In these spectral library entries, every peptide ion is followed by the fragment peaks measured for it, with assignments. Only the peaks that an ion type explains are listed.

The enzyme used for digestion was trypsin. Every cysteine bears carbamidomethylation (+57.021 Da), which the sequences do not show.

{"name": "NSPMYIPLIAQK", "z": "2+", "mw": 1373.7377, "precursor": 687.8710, "mass_to_charge": [147.118,174.092,258.142,275.175,324.232,346.211,392.166,395.269,408.197,413.149,459.303,505.245,523.325,572.371,669.422,782.483,945.578,1076.597], "rel": [223,130,204,218,483,262,570,238,130,108,132,142,173,136,999,114,195,201], "label": ["y1","a2","y2-NH3","y2","internal IPL","y3","internal PMY","internal PLIA","internal MYI","b4-NH3","y4","internal PMYI","internal PLIAQ","y5","y6","y7","y8","y9"]}
Confidence in the match: confident, 99%

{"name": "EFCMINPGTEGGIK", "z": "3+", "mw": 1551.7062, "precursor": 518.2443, "mass_to_charge": [159.109,259.110,374.236,419.135,437.165,503.285,604.341,643.340,661.336,740.370,758.422], "rel": [688,669,441,999,441,469,329,360,553,329,768], "label": ["y3++","b2-H2O","y4","b3-H2O","b3","y5","y6","y7-H2O","y7","y8-H2O","y8"]}
Confidence in the match: confident, 99%